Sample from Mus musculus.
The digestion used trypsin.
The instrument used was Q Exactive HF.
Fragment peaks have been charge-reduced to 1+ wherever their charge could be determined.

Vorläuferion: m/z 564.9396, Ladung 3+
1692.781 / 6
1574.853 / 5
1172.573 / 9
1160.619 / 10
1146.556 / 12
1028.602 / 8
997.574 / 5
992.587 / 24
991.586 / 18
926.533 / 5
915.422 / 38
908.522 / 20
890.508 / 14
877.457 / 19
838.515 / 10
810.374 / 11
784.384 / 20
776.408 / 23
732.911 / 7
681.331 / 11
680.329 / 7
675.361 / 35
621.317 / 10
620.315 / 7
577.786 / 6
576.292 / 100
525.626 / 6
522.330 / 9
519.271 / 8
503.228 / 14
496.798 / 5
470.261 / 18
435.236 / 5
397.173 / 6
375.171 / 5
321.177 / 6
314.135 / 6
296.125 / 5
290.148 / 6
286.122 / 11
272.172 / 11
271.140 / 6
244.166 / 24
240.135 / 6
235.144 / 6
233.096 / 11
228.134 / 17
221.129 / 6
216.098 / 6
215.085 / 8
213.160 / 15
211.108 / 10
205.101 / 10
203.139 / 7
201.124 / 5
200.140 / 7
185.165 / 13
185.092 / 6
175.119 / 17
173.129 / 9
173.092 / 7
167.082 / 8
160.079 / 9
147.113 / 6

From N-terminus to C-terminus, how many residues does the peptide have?
16 residues in total.

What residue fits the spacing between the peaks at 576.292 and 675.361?
Between the peaks lies a gap of 99.069, matching valine (V), for which the residue mass is 99.068.

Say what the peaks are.
y1 (175.119), y4 (519.271), y5 (576.292), y6 (675.361), y7 (776.408), y8 (877.457), b2 (233.096), b4 (375.171), b5 (503.228), y11-H2O (1172.573), b2-H2O (215.085), b3-H2O (286.122), a2 (205.101), internal AAQ (271.140), internal PSE-H2O (296.125), internal PSE (314.135)

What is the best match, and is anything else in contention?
{"MTAAQPSETTVGNMVR": "99%"}